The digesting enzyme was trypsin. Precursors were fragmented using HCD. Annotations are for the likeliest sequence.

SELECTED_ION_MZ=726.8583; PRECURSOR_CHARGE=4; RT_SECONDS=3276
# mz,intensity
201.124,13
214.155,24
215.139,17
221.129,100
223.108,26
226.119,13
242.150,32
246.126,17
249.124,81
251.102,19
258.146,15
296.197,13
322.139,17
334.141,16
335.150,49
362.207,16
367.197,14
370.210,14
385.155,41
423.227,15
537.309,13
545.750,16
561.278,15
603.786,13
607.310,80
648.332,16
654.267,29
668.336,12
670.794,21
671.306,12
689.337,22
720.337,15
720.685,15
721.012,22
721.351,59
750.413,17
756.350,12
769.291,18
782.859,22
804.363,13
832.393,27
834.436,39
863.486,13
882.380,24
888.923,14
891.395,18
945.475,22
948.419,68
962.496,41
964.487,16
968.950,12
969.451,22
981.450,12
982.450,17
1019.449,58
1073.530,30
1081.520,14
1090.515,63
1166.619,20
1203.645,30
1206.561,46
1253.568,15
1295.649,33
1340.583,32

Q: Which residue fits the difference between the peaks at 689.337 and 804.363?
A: gap=115.026; residue=aspartate (D); residue mass=115.027

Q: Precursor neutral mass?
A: 2903.404 Da, calculated as (m/z − 1.00728) × 4.

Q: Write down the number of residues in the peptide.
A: The peptide has 28 residues.

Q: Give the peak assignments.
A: y3 at 367.197, y5 at 561.278, y6 at 689.337, y7 at 804.363, y8 at 891.395, y9 at 948.419, y10 at 1019.449, y11^2 at 545.750, y12 at 1253.568, y13 at 1340.583, y13^2 at 670.794, y14^2 at 720.337, b2 at 215.139, b7 at 750.413, b8 at 863.486, b11 at 1166.619, b12 at 1295.649, b12^2 at 648.332, y19-H2O^2 at 968.950, b3-H2O at 296.197, int AVS at 258.146, int SYA at 322.139, y19-H2O^2+i at 969.451

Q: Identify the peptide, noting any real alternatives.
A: LTVLGHELSSEEVAVSYAAGSDQGHGYK
Estimated probability: 0.99
Probable co-eluting peptide: QLC(cam)IVDDKPQVLDGFDC(cam)R (3+), giving b2 at 242.150, y2 at 335.150, y5 at 654.267, y6 at 769.291, y7 at 882.380, y8 at 981.450, y10 at 1206.561